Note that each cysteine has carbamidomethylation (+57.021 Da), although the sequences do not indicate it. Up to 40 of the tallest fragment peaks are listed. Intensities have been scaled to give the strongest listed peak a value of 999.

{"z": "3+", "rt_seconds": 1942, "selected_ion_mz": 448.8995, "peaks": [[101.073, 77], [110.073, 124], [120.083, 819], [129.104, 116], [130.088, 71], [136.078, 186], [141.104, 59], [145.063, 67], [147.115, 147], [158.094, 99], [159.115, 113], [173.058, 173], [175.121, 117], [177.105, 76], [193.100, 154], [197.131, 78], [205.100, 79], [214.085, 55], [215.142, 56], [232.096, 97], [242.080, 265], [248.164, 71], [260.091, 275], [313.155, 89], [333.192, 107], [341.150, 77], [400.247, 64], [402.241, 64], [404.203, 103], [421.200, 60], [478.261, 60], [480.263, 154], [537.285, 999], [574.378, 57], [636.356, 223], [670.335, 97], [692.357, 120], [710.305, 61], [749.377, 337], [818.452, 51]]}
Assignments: 147.115 = y1 +K | 402.241 = y4 +TGP | 818.452 = y8 | 478.261 = y9++ +H | 130.088 = y1-NH3 | 341.150 = b6-H2O++ | 215.142 = a2 | 110.073 = imm H
Peptide: LEM(ox)HATMITGPK, very likely, 85%
Modifications: oxidation on M3 | Molecular formula: C57H97N15O18S2 | Error: +14.1 ppm | Cleavages seen: 4 of 11 | Neutral mass: 1343.677 Da | Order taken from the database: L1-M3, A5-I8, T9-P11

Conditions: Protein digestion was performed with trypsin. The peptide ions were fragmented by HCD; the mass spectrometer was Q Exactive HF-X.